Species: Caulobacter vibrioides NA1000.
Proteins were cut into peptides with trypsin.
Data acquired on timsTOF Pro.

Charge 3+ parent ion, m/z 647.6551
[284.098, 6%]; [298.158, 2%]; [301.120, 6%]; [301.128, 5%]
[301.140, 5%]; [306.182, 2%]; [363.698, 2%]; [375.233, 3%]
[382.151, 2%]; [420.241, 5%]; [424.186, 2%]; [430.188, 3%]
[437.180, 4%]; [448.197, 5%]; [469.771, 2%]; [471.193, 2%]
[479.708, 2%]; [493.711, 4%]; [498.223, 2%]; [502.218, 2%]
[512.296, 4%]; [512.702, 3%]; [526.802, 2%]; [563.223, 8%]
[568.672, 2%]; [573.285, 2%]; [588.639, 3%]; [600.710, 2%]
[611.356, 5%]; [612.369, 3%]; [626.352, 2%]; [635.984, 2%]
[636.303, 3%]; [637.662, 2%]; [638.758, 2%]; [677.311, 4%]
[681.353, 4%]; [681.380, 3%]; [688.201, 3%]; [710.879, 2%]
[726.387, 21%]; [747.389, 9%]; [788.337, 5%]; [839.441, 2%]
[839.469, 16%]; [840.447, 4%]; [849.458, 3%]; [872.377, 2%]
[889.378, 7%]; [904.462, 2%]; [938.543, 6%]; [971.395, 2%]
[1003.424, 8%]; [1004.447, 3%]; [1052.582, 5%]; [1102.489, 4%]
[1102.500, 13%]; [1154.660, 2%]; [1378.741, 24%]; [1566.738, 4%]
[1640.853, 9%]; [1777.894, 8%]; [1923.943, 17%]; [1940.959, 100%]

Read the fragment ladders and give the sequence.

Taking the precursor at m/z 647.6551 with its charge of 3+, we get a neutral mass of 1939.943 Da.

From a start of water plus a proton (19.018), the y ions read from the C-terminal end:
y 375.233: +356.215 = an unresolved gap
y 512.296: +137.063 = H
y 611.356: +99.060 = V
y 726.387: +115.031 = D
y 839.469: +113.082 = L/I
y 938.543: +99.074 = V
y 1052.582: +114.039 = N
y 1378.741: +326.159 = an unresolved gap
y 1640.853: +262.112 = a gap that fits D + F, or V + Y (order open)
y 1777.894: +137.041 = H
From the last y ion to the whole peptide (MH+): 163.06 = Y

The b ions, taken from the N-terminus, build up from a proton (1.007):
b2 301.128: +300.121 = a gap that fits H + Y, or N + W (order open)
b3 448.197: +147.069 = F
b4 563.223: +115.026 = D
b6 788.337: +225.114 = a gap that fits P + Q (order open)
b7 889.378: +101.041 = T
b8 1003.424: +114.046 = N
b9 1102.500: +99.076 = V
b 1566.738: +464.238 = an unresolved gap
From the end of the b ladder to the whole peptide (MH+, less water): 356.20 = an unresolved gap

So far the sequence reads YHFD{225.114}TNVLDVH{356.215}, with masses in place of the unread parts. Leu and Ile weigh the same, so both are written L.

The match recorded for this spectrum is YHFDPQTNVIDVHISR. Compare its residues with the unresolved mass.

225.114 = PQ (calculated 225.111)
356.215 = ISR (calculated 356.217)
Calculated mass 1939.954 Da; observed 1939.943 Da.

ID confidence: confident
Fragment matches:
- y3+, 375.233
- y4+, 512.296
- y5+, 611.356
- y5++, 306.182
- y6+, 726.387
- y6++, 363.698
- y7+, 839.469
- y7++, 420.241
- y8+, 938.543
- y8++, 469.771
- y9+, 1052.582
- y9++, 526.802
- y12+, 1378.741
- y13++, 747.389
- y14+, 1640.853
- y15+, 1777.894
- b2+, 301.128
- b3+, 448.197
- b4+, 563.223
- b6+, 788.337
- b7+, 889.378
- b8+, 1003.424
- b8++, 502.218
- b9+, 1102.500
- b13+, 1566.738
- y12-NH3++, 681.353
- b3-H2O+, 430.188
- b8-NH3++, 493.711
- precursor+, 1940.959